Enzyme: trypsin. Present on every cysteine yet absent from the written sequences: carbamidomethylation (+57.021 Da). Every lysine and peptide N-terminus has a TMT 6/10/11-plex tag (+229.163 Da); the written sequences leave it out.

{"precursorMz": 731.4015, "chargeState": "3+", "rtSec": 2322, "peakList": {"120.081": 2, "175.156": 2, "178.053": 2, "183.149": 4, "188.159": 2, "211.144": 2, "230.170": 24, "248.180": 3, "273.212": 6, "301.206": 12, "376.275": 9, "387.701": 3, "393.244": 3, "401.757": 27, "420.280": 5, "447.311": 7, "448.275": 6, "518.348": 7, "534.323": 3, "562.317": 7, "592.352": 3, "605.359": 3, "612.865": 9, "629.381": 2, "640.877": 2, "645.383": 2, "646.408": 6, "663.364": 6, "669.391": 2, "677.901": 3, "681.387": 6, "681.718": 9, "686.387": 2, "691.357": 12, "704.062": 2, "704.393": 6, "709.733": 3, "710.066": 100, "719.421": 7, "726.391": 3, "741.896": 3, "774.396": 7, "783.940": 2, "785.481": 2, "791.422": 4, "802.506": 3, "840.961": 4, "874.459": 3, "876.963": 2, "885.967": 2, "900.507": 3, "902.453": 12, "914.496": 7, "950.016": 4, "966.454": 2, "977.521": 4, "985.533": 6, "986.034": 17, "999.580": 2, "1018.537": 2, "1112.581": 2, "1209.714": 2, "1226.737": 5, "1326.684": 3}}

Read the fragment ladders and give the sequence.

Precursor neutral mass is 2191.183 Da (m/z 731.4015, charge state 3+).

The y ladder begins at 19.018 (water plus a proton) and is read from the C-terminus:
y1 376.275: +357.257 = K(+229.16)
y2 447.311: +71.036 = A
y3 518.348: +71.037 = A
y4 646.408: +128.060 = Q
y5 802.506: +156.098 = R
y(n) 1226.737: +424.231 = an unresolved gap
Last y ion to whole peptide (MH+): 965.45 = an unresolved gap

Reading the b ions from the N-terminus, with a proton (1.007) as the start:
b1 301.206: +300.199 = A with the terminal +229.16
b2 448.275: +147.069 = F
b3 562.317: +114.042 = N
b4 691.357: +129.040 = E
b6 966.454: +275.097 = a gap that could be M(+15.99) + Q

These singly charged ions give only part of the sequence: AFNE[gap 275.097][gap 424.231]RQAAK.

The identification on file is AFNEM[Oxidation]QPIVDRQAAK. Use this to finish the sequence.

The gap of 275.097 is M[Oxidation]Q, calculated 275.094.
The gap of 424.231 is PIVD, calculated 424.232.
Calculated mass 2191.183 Da; observed 2191.183 Da.

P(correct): 0.99
Ion assignments:
* 120.08 = Imm-F
* 230.17 = intact tag
* 273.21 = a1
* 301.21 = b1
* 376.28 = y1
* 393.24 = y5-17^2
* 401.76 = y5^2
* 420.28 = a2
* 447.31 = y2
* 448.28 = b2
* 518.35 = y3
* 534.32 = a3
* 562.32 = b3
* 605.36 = y9-17^2
* 629.38 = y4-17
* 646.41 = y4
* 663.36 = a4
* 669.39 = y10-17^2
* 677.90 = y10^2
* 691.36 = b4
* 710.07 = parent-64^3
* 774.40 = b5-64
* 785.48 = y5-17
* 802.51 = y5
* 900.51 = y6-17
* 902.45 = b6-64
* 966.45 = b6
* 999.58 = y7-17
* 1209.71 = y9-17
* 1226.74 = y9
* 1326.68 = b10-64